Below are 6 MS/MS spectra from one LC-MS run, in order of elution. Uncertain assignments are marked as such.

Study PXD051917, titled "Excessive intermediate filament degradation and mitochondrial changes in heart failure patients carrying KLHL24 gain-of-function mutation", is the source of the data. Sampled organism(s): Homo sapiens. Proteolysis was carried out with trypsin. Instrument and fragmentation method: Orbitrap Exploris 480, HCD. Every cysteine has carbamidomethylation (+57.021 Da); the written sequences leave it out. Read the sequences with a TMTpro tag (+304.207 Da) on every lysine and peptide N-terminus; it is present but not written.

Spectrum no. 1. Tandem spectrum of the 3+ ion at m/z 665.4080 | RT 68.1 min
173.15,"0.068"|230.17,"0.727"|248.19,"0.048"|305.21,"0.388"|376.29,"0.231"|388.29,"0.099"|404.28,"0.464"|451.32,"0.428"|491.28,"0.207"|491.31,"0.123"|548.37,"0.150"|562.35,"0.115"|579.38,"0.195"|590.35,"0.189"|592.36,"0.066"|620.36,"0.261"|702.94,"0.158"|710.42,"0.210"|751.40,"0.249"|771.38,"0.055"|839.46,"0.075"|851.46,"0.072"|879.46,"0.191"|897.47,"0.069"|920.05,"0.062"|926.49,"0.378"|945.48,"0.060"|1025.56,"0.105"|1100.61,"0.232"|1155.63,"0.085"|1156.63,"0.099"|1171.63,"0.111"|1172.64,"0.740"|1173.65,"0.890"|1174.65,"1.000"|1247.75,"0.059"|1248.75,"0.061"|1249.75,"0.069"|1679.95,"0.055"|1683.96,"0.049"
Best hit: GEVPPKETPK
Certainty: fairly confident, 90%
Modified residues: only the fixed ones
Intensity explained: 18%
Protein: MARCKS-related protein (MARCKSL1, P49006)
Explained peaks:
intact tag 305.21
y(1) 451.32
b(2) 491.28
y(2) 548.37
a(3) 562.35
b(3) 590.35
y(7)++ 702.94

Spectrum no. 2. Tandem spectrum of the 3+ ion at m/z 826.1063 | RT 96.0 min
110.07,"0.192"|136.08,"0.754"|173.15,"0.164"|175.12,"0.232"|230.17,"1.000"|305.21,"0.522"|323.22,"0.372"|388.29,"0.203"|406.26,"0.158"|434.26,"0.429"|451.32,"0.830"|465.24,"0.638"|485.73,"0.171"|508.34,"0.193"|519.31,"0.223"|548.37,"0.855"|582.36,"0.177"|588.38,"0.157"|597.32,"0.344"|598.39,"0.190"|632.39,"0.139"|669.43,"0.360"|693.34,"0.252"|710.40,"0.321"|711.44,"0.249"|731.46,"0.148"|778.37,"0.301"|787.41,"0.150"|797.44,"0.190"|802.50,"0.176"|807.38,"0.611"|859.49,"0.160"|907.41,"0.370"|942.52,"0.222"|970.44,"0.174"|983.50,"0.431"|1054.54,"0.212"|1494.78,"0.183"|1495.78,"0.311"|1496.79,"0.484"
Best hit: TIRPMDM(+15.99)ETIEASVMK
Certainty: doubtful, 30%
Competing matches: TIRPM(+15.99)DMETIEASVMK [doubtful, 30%]
Explained peaks, taking the likeliest candidate:
intact tag 305.21
b(1) 406.26
y(1) 451.32
y(2) 582.36
Probable co-eluting peptide: EYLSADAFK [z=2] - b(2) 597.32, y(2) 598.39, y(3) 669.43, b(3) 710.40, b(4) 797.44, y(6) 942.52, b(6) 983.50, b(7) 1054.54

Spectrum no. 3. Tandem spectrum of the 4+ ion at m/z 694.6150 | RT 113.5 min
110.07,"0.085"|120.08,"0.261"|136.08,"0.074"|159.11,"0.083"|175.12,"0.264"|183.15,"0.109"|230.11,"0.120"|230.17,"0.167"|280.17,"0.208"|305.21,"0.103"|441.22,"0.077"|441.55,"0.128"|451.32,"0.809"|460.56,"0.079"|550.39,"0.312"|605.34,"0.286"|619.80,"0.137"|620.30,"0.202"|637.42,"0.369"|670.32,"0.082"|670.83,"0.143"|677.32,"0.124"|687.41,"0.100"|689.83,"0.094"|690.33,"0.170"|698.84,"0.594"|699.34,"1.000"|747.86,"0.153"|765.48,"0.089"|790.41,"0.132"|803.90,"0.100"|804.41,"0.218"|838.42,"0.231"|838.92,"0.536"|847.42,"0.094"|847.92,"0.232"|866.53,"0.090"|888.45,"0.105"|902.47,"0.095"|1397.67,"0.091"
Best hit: WNPEALPSNTGEVNFQSGIIAAR
Certainty: tentative, 60%
Explained peaks:
F immonium 120.08
y(1) 175.12
intact tag 305.21
b(2) 605.34
y(7) 687.41
b(5) 902.47

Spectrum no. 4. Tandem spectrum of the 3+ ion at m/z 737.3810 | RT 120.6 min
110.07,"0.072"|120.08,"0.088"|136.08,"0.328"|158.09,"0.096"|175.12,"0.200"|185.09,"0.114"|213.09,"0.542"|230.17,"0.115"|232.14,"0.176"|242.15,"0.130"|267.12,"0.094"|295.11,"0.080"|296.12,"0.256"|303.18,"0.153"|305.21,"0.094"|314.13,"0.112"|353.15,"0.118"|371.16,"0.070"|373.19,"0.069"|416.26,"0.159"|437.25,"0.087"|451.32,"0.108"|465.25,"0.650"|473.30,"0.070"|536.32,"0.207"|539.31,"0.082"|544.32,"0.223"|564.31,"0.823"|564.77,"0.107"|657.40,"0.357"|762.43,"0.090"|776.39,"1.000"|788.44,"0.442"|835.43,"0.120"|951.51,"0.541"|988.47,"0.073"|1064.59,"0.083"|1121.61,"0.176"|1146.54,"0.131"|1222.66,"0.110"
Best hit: CVPDPDTGLYMLQLAGR
Certainty: confident, 99%
Modified residues: only the fixed ones
Intensity explained: 89%
Protein: Epiplakin (EPPK1, P58107)
Explained peaks:
Y immonium 136.08
y(1)-NH3 158.09
y(1) 175.12
int(PD-CO) 185.09
int(PD) 213.09
y(2) 232.14
int(LQ) 242.15
int(YM-CO) 267.12
int(YM) 295.11
int(PDT-H2O) 296.12
y(3) 303.18
intact tag 305.21
int(PDT) 314.13
int(PDTG) 371.16
int(MLQ) 373.19
y(4) 416.26
a(1) 437.25
b(1) 465.25
a(2) 536.32
y(5) 544.32
b(2) 564.31
y(6) 657.40
b(4) 776.39
y(7) 788.44
y(8) 951.51
b(6) 988.47
y(9) 1064.59
y(10) 1121.61
b(8) 1146.54
y(11) 1222.66

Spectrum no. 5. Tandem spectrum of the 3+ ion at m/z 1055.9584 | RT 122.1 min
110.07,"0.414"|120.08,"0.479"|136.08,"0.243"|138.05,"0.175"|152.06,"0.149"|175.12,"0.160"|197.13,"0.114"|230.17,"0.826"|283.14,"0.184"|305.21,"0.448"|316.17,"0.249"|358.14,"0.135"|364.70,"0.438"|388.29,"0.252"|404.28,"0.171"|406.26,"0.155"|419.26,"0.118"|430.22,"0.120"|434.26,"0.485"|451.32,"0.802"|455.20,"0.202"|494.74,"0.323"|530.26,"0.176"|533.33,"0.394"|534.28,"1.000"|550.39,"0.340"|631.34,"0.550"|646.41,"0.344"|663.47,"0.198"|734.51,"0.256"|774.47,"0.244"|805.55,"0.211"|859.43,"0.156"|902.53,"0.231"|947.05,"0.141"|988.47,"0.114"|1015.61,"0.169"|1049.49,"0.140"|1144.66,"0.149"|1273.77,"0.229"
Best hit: EVLQQLETQKSPEELAALVK
Certainty: confident, 99%
Modified residues: only the fixed ones
Intensity explained: 41%
Protein: Geranylgeranyl transferase type-2 subunit alpha (RABGGTA, Q92696)
Explained peaks:
intact tag 305.21
a(1) 406.26
b(1) 434.26
y(1) 451.32
b(2) 533.33
y(2) 550.39
b(3) 646.41
y(3) 663.47
y(4) 734.51
b(4) 774.47
y(5) 805.55
b(5) 902.53
b(11)++ 947.05
b(6) 1015.61
b(7) 1144.66
y(9) 1273.77

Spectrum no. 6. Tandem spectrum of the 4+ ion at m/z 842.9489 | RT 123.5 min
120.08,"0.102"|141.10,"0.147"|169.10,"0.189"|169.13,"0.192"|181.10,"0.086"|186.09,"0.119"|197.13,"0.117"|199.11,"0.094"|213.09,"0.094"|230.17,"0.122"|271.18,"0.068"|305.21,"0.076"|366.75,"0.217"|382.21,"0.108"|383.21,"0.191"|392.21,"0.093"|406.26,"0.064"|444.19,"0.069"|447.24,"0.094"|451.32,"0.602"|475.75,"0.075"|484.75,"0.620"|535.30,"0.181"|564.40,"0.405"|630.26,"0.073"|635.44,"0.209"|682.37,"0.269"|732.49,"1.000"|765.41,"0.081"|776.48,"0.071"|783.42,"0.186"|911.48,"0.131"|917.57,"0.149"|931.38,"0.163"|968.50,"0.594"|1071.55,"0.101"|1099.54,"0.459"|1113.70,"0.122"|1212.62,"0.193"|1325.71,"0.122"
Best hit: TEFTQGMILPTMNGESVDPVGQPALK
Certainty: confident, 99%
Modified residues: only the fixed ones
Intensity explained: 81%
Protein: Activator of 90 kDa heat shock protein ATPase homolog 1 (AHSA1, O95433)
Explained peaks:
F immonium 120.08
int(PA-CO) 141.10
int(PA) 169.10
int(PV-CO) 169.13
int(PT-H2O) 181.10
int(QG) 186.09
int(PV) 197.13
int(PT) 199.11
int(DP) 213.09
intact tag 305.21
y(4)++ 366.75
int(PVGQ) 382.21
b(1) 406.26
int(PTMN) 444.19
y(1) 451.32
b(2) 535.30
y(2) 564.40
int(PTMNGE) 630.26
y(3) 635.44
b(3) 682.37
y(4) 732.49
b(4)-H2O 765.41
b(4) 783.42
b(5) 911.48
y(6) 917.57
b(6) 968.50
a(7) 1071.55
b(7) 1099.54
y(8) 1113.70
b(8) 1212.62
b(9) 1325.71